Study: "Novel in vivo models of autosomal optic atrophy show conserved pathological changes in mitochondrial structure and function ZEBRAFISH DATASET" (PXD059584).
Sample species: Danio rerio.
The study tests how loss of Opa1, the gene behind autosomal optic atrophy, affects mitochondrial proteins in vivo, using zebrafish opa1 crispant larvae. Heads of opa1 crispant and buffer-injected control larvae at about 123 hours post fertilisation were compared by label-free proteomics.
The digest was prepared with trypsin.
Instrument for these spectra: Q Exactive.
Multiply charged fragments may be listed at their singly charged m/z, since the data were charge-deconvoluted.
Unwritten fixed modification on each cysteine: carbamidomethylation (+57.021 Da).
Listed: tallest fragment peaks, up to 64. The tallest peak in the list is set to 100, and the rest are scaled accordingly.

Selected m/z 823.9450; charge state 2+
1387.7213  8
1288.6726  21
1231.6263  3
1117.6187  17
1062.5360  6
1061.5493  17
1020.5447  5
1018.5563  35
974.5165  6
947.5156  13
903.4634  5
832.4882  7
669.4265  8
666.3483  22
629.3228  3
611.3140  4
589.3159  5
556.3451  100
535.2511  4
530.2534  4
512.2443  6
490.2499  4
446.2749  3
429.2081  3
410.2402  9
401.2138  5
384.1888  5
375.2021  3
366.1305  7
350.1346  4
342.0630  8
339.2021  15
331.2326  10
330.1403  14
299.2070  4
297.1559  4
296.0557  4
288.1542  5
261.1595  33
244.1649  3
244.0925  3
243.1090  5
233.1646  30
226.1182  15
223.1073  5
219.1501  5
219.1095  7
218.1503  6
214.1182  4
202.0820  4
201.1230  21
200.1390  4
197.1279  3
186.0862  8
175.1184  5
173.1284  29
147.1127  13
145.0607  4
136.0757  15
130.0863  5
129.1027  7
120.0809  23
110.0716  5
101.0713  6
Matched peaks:
147.1127 y1 +K
218.1503 y2 +A
331.2326 y3 +L
556.3451 y5 +PQ
669.4265 y6 +I
832.4882 y7 +Y
947.5156 y8 +D
1018.5563 y9 +A
1117.6187 y10 +V
201.1230 b2 +SL
288.1542 b3 +S
530.2534 b6 +GGQ
629.3228 b7 +V
129.1027 y1-H2O
130.0863 y1-NH3
200.1390 y2-H2O
384.1888 b5-H2O
512.2443 b6-H2O
611.3140 b7-H2O
173.1284 a2
145.0607 int. SG
186.0862 int. GQ
202.0820 int. SGG
226.1182 int. PQ
243.1090 int. GGQ
330.1403 int. SGGQ
339.2021 int. IPQ
350.1346 int. ADY
410.2402 int. PQLA
101.0713 imm. Q
136.0757 imm. Y
Leading candidate: SLSGGQVADYIPQLAK
Chance of being right: 99%
Bond coverage: 11 of 15
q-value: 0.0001
Neutral mass: 1645.875 Da
Residues the ladder does not order: S1-L2, G4-Q6, P12-Q13